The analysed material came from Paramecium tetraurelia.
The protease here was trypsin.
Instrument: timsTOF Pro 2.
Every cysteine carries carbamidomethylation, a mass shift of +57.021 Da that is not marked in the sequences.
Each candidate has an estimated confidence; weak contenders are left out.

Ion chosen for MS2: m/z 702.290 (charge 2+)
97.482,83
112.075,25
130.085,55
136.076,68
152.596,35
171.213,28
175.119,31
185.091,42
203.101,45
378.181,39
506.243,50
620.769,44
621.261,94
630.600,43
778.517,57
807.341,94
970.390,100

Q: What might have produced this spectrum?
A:
1. TTACYWDGAACK, 0.99

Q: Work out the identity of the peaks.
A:
m/z 378.18: y3 +ACK
m/z 506.24: y5 +GA
m/z 621.26: y6 +D
m/z 807.34: y7 +W
m/z 970.39: y8 +Y
m/z 203.10: b2 +TT
m/z 130.09: y1-NH3
m/z 185.09: b2-H2O
m/z 136.08: imm. Y

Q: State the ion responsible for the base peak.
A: The peak at m/z 970.390 is the ion y8, which here means the last 8 residues (YWDGAACK), charge 1+.